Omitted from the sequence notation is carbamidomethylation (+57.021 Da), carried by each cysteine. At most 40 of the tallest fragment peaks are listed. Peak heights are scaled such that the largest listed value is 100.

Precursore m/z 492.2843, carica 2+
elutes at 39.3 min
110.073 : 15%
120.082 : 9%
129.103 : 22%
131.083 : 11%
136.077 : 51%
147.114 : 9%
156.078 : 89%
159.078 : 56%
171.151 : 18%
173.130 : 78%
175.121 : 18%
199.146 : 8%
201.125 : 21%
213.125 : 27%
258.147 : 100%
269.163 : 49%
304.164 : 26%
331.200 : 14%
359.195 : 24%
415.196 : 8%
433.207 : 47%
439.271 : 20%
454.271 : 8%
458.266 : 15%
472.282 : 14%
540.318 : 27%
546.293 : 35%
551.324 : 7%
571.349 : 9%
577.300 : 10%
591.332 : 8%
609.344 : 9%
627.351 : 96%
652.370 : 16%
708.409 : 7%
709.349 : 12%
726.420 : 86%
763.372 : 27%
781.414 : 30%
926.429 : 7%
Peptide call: TGVVSTGLIH
Est. probability: 99%
Modifications: none | Precursor mass error: +9.4 ppm | Precursor neutral mass: 982.554 Da | Order not fixed by the main ion series: T1-G2, G7-L8
Fragment annotation:
110.073 : 15% imm. H
120.082 : 9% ?
129.103 : 22% ?
131.083 : 11% a2
136.077 : 51% ?
147.114 : 9% ?
156.078 : 89% y1
159.078 : 56% b2
171.151 : 18% internal VV-28
173.130 : 78% ?
175.121 : 18% ?
199.146 : 8% internal VV
201.125 : 21% ?
213.125 : 27% ?
258.147 : 100% b3
269.163 : 49% y2
304.164 : 26% ?
331.200 : 14% ?
359.195 : 24% internal STGL
415.196 : 8% ?
433.207 : 47% ?
439.271 : 20% y4
454.271 : 8% ?
458.266 : 15% ?
472.282 : 14% ?
540.318 : 27% y5
546.293 : 35% ?
551.324 : 7% ?
571.349 : 9% ?
577.300 : 10% ?
591.332 : 8% ?
609.344 : 9% y6-18
627.351 : 96% y6
652.370 : 16% ?
708.409 : 7% y7-18
709.349 : 12% ?
726.420 : 86% y7
763.372 : 27% ?
781.414 : 30% ?
926.429 : 7% ?

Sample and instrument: The sample was sourced from Homo sapiens. The fragments were produced by HCD.